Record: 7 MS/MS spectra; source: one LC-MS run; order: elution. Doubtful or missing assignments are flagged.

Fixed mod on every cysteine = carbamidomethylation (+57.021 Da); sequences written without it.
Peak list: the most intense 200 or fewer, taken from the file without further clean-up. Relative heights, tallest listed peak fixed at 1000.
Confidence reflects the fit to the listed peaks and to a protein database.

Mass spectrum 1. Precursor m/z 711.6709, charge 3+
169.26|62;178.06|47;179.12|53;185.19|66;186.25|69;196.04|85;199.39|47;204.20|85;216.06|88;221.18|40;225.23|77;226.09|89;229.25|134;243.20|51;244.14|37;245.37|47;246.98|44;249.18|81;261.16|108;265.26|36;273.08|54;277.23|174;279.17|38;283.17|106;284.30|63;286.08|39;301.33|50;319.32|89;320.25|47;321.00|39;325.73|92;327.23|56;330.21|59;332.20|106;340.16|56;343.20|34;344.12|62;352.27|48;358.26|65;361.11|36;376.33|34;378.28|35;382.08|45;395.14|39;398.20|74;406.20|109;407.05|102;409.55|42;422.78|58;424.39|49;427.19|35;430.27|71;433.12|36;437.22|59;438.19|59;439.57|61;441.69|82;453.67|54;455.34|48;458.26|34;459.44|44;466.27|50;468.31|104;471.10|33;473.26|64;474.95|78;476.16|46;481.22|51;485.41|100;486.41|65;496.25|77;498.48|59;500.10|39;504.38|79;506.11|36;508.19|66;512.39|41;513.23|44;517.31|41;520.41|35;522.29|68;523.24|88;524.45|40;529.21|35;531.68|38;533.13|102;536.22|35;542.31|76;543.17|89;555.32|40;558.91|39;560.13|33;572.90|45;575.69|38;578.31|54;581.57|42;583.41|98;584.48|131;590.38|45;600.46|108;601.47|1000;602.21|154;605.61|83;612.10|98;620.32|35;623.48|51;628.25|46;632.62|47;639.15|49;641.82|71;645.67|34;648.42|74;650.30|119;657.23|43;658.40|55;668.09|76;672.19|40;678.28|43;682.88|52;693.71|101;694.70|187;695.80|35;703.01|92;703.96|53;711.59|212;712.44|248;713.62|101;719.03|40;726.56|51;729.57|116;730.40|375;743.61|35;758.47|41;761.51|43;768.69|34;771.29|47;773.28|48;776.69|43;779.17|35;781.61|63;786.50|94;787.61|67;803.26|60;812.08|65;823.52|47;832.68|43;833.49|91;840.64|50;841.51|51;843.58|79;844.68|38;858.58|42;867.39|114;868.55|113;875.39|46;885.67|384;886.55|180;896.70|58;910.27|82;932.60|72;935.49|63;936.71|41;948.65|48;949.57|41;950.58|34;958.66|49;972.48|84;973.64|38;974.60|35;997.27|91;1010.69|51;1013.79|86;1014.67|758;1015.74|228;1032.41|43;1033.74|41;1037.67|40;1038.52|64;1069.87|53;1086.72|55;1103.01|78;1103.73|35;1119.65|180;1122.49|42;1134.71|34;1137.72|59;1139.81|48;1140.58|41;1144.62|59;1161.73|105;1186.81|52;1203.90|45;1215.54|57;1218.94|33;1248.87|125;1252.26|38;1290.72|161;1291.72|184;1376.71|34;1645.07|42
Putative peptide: KLNEGDEVEFEIEPGQN(deam)GK (confident)
Calculated mass: 2131.9910 Da
Mass error: -0.0 ppm
Bonds covered: 11 of 18
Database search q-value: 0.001
Observed mass: 2131.991 Da
Assignments: y_2 at 204.20, y_3 at 319.32, b_4-NH3 at 468.31, b_4 at 485.41, y_5 at 504.38, y_6-H2O at 583.41, y_6-NH3 at 584.48, y_6 at 601.47, b_12-H2O^2 at 693.71, y_7 at 730.40, b_7 at 786.50, y_8 at 843.58, y_8 iso1 at 844.68, b_8 at 885.67, b_8 iso1 at 886.55, y_9 at 972.48, y_9 iso1 at 973.64, b_9 at 1014.67, b_9 iso1 at 1015.74, y_10 at 1119.65, b_10 at 1161.73, y_11 at 1248.87, b_11 at 1290.72

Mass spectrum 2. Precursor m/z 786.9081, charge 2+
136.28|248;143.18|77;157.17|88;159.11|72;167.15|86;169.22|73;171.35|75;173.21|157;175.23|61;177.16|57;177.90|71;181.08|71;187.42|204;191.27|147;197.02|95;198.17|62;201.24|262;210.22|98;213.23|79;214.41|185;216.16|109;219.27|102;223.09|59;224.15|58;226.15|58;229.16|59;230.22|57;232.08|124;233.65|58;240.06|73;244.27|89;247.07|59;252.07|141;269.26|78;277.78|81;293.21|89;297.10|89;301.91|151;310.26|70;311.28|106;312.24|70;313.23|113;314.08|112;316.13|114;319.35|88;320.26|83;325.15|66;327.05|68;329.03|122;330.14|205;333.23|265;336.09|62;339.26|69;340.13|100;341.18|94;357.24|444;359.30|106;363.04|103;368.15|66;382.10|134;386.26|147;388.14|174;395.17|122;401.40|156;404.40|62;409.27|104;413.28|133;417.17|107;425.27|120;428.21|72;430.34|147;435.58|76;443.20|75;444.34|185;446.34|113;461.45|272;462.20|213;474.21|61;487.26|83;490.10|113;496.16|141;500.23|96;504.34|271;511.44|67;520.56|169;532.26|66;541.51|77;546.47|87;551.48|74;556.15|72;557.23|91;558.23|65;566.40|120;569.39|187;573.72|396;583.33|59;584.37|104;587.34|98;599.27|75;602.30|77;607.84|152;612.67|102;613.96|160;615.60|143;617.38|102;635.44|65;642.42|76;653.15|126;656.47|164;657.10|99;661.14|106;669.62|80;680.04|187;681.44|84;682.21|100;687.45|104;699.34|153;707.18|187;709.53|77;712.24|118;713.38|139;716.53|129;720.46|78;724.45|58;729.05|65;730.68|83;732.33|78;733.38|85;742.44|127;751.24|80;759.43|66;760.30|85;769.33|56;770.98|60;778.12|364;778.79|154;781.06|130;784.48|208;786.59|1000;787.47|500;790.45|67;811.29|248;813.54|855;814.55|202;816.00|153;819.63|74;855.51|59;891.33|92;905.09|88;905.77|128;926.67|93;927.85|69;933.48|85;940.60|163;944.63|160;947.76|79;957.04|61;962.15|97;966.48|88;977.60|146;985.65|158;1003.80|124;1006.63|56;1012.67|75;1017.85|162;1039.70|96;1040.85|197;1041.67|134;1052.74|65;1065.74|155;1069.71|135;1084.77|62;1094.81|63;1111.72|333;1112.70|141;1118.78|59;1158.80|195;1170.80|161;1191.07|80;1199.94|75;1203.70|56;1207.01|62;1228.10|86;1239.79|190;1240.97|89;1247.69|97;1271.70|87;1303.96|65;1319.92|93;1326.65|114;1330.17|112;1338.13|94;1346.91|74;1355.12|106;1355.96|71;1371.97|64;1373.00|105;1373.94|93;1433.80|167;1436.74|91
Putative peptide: M(ox)ANQ(deam)ANIPVITLDR (possible); else M(ox)ANQAN(deam)IPVITLDR (unlikely); else M(ox)AN(deam)QANIPVITLDR (unlikely)
The doubt is over which residue is modified.
Observed mass: 1571.802 Da
Assignments (top candidate): y_1-H2O at 157.17, y_1 at 175.23, b_2-H2O at 201.24, b_3-NH3 at 316.13, b_3 at 333.23, y_3-NH3 at 386.26, b_4 at 462.20, y_4 at 504.34, y_5 at 617.38, y_6 at 716.53, b_7 at 760.30, precursor-H2O^2 at 778.12, y_7 at 813.54, y_7 iso1 at 814.55, y_8 at 926.67, y_8 iso1 at 927.85, y_10 at 1111.72, y_10 iso1 at 1112.70

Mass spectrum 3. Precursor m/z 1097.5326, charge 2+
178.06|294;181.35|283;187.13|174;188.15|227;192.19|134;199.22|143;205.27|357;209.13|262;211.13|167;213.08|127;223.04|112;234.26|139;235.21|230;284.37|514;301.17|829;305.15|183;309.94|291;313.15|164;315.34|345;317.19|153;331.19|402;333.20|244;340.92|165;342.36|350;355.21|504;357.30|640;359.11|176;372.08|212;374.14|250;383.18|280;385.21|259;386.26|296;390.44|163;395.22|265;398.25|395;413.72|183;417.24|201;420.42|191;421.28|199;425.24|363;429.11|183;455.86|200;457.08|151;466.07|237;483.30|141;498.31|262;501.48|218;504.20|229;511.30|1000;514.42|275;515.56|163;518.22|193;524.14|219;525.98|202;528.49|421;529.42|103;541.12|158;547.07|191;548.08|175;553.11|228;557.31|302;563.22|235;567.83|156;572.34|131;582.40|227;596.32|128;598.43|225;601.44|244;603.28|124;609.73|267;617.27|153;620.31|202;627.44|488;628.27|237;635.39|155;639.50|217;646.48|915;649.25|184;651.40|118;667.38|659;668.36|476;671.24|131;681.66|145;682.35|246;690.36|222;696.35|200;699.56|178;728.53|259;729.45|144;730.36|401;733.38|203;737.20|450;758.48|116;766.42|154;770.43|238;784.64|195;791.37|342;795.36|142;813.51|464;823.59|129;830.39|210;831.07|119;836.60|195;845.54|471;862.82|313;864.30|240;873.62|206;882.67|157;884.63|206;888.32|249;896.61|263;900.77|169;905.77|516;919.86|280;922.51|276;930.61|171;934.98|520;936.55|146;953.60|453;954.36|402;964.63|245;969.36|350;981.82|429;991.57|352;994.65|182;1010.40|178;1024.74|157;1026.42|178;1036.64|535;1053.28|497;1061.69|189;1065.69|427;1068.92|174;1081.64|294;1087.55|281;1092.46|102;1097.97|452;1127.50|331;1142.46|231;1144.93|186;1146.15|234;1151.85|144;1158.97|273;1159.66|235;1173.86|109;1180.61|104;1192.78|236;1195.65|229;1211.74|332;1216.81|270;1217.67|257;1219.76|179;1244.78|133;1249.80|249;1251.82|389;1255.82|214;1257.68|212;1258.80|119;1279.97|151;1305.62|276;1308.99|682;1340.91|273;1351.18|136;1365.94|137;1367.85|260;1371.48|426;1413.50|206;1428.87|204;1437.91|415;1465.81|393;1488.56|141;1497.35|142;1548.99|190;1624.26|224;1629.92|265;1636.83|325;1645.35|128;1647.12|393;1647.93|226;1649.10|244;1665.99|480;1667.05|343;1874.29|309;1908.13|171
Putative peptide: AGWNVVEENIGAGNNAVTSYK at M+1 (confident)
Calculated mass: 2192.0498 Da
Bonds covered: 10 of 20
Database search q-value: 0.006
Observed mass: 2193.051 Da (M+1 peak)
Assignments: b_3 at 315.34, y_4 at 498.31, b_5-NH3 at 511.30, b_5 at 528.49, b_5 iso1 at 529.42, b_6 at 627.44, b_6 iso1 at 628.27, a_7 at 728.53, y_8 at 896.61, y_9-NH3 at 936.55, y_9 at 953.60, y_10 at 1024.74, y_11 at 1081.64, y_13 at 1308.99, y_14 at 1437.91, y_16 at 1665.99, y_16 iso1 at 1667.05

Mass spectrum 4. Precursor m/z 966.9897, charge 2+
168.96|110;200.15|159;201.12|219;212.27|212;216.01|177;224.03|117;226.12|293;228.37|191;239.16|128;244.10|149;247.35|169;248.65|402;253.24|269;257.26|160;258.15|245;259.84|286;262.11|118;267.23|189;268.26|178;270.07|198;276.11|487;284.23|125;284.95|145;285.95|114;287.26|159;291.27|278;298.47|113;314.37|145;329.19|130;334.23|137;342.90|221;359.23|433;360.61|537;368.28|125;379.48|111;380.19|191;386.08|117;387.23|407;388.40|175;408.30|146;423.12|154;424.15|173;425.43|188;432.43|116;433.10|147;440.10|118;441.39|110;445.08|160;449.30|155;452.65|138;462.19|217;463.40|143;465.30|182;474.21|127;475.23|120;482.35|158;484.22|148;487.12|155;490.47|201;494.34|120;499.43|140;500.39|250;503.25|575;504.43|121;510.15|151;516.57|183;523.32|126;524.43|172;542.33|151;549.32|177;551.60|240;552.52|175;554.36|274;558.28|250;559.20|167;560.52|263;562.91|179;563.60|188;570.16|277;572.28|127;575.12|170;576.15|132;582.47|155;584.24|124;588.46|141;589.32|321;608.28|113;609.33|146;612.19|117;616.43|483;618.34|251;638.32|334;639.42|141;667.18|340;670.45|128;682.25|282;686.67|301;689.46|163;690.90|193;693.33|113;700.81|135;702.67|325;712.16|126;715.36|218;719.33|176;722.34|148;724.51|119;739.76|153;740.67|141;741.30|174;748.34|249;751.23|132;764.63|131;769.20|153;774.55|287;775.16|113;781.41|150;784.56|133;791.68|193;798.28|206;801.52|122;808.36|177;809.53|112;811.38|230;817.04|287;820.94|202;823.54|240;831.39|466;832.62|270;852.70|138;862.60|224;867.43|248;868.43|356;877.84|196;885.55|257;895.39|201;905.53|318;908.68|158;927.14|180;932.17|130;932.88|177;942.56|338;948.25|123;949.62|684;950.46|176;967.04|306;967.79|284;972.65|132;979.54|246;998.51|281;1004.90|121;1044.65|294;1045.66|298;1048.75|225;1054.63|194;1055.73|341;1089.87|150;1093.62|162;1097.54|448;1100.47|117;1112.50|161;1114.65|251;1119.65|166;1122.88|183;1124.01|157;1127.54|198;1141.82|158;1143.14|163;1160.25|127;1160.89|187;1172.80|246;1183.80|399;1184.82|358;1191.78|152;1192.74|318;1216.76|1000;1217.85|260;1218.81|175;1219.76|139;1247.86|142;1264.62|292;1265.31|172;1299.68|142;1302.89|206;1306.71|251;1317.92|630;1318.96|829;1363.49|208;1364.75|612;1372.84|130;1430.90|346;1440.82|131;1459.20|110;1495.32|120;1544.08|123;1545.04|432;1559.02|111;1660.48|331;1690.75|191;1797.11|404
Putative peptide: M(ox)QLNITGN(deam)NVEITEALR (likely); else M(ox)QLNITGNN(deam)VEITEALR (unlikely)
The doubt is over which residue is modified.
Observed mass: 1931.965 Da
Assignments (top candidate): b_2-H2O at 258.15, b_2 at 276.11, y_3 at 359.23, b_4 at 503.25, b_4 iso1 at 504.43, a_5 at 588.46, y_5 at 589.32, b_5 at 616.43, a_6 at 689.46, y_6 at 702.67, b_7 at 774.55, y_7 at 831.39, y_9 at 1044.65, y_11 at 1216.76, y_11 iso1 at 1217.85, y_12 at 1317.92, y_13 at 1430.90, y_14 at 1545.04

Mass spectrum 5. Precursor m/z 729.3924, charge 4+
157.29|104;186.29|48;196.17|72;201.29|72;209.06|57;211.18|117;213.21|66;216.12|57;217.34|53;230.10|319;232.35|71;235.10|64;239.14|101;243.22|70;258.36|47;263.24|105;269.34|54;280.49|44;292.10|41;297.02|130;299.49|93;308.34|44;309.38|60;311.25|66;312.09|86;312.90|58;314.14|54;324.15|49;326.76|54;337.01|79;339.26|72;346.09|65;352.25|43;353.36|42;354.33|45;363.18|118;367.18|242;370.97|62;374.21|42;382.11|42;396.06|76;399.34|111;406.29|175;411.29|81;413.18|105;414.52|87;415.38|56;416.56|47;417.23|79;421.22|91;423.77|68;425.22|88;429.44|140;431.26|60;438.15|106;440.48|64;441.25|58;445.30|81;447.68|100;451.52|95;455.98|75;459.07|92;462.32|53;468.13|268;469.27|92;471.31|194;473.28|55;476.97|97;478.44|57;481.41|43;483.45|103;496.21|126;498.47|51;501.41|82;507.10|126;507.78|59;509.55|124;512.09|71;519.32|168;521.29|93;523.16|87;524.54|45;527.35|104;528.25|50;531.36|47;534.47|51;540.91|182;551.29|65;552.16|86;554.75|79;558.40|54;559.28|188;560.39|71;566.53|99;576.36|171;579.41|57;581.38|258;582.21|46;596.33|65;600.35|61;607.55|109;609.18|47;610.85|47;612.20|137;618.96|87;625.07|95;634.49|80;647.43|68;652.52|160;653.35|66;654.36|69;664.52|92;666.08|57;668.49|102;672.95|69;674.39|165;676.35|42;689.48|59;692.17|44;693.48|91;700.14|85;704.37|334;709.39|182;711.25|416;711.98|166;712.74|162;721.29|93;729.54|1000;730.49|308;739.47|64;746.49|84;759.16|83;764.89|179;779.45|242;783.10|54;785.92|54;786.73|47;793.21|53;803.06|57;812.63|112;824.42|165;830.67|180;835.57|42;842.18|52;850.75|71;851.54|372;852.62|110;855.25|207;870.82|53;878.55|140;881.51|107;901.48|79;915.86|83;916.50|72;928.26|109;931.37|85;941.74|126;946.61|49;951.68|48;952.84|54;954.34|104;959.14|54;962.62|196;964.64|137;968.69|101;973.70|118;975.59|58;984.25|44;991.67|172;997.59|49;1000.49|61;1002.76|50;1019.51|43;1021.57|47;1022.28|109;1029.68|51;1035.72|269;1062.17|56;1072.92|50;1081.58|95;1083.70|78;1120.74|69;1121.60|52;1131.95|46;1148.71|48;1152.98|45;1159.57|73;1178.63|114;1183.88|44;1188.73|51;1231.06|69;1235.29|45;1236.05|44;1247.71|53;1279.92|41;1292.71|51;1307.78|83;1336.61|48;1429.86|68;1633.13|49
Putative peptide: unknown
Observed mass: 2913.540 Da

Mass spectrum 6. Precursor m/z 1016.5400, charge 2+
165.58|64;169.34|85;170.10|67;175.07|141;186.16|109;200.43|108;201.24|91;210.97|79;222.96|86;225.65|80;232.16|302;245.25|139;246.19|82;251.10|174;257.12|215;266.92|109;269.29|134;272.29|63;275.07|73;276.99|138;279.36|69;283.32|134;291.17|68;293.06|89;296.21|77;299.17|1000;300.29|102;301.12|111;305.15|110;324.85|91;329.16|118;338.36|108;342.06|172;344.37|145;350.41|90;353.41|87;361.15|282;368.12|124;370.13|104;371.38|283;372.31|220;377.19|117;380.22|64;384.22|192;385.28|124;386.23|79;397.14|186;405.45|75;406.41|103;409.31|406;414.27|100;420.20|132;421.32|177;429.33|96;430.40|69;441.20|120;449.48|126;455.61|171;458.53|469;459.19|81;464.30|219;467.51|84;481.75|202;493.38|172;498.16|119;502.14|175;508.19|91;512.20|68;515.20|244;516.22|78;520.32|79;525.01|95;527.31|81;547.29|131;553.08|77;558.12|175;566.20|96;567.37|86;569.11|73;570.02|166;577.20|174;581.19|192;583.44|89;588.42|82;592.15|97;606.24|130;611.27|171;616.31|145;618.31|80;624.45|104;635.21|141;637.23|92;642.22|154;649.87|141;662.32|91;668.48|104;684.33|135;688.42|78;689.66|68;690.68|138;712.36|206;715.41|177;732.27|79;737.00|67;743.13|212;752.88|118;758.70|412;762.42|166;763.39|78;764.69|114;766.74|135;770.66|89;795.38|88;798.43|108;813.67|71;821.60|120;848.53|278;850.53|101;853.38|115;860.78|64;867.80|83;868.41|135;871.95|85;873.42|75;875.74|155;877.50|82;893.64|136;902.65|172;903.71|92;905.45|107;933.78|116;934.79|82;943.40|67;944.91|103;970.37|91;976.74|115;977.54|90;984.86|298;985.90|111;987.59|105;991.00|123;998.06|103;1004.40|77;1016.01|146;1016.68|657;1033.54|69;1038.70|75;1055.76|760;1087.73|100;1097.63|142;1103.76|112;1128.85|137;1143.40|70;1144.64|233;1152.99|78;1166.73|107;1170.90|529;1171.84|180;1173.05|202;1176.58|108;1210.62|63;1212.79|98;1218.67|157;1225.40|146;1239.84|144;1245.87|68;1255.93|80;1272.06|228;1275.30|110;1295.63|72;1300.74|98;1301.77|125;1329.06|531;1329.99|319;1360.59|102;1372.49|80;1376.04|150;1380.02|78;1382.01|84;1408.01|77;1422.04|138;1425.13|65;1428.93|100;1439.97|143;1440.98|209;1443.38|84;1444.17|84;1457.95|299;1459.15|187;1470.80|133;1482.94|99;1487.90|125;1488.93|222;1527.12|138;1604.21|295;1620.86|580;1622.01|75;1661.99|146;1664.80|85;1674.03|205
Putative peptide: IGQIYEGTN(deam)GIQALDLLGR (confident)
Calculated mass: 2031.0637 Da
Mass error: +0.9 ppm
Bonds covered: 9 of 18
Observed mass: 2031.065 Da
Assignments: y_2 at 232.16, b_3 at 299.17, y_4 at 458.53, y_10-NH3 at 1038.70, y_10 at 1055.76, y_11-H2O at 1152.99, y_11 at 1170.90, y_11 iso1 at 1171.84, y_12 at 1272.06, y_13 at 1329.06, y_13 iso1 at 1329.99, y_14 at 1457.95, y_15 at 1620.86, y_15 iso1 at 1622.01

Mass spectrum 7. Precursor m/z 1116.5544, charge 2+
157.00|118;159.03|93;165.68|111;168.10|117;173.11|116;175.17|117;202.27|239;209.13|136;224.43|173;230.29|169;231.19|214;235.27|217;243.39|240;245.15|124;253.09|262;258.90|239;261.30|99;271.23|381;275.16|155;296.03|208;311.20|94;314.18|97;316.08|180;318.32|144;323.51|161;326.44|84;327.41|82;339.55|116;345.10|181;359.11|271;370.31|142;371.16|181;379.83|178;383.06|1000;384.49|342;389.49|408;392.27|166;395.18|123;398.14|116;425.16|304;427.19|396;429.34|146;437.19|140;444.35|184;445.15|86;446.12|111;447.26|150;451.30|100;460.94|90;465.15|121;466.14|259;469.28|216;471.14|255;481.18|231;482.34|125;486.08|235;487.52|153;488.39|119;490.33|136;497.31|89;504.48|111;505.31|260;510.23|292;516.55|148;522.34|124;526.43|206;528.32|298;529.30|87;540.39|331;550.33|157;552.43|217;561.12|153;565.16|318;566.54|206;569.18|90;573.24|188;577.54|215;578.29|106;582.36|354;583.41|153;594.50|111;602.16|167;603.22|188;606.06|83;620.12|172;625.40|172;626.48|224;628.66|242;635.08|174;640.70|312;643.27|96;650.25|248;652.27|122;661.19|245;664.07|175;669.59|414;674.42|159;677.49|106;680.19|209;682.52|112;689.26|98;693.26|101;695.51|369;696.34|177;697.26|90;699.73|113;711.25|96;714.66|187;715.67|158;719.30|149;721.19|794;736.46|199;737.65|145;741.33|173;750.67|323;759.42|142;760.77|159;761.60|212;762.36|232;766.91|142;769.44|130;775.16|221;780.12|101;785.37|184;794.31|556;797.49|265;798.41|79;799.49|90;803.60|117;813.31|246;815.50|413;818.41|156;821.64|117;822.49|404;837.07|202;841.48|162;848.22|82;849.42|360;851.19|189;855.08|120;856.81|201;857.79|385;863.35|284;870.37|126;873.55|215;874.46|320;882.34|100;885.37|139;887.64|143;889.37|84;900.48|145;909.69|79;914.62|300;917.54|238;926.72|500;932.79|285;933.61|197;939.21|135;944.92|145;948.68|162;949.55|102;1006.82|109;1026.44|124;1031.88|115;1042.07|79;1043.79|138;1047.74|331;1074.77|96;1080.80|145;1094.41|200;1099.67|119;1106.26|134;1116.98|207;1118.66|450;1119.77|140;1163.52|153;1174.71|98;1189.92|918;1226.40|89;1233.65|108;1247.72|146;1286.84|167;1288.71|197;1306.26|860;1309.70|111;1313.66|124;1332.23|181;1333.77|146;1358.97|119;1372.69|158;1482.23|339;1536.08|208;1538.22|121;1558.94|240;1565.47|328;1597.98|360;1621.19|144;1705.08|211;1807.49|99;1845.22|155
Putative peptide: (fo)-ELVGTDATEVAADFPTVEALR (probable)
Calculated mass: 2231.0958 Da
Mass error: -0.7 ppm
Bonds covered: 12 of 20
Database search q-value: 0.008
Observed mass: 2231.094 Da
Assignments: y_1 at 175.17, b_2 at 271.23, b_3 at 370.31, b_4 at 427.19, b_5 at 528.32, b_5 iso1 at 529.30, b_6-H2O at 625.40, b_6 at 643.27, y_7 at 785.37, b_8-H2O at 797.49, b_8-H2O iso1 at 798.41, b_8 at 815.50, y_9 at 1047.74, y_10 at 1118.66, y_10 iso1 at 1119.77, y_11 at 1189.92, y_12 at 1288.71, y_16 at 1705.08

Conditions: The protein sample was treated with trypsin for digestion. Fragmented using HCD. Expect fragment mass errors of up to 0.5 m/z.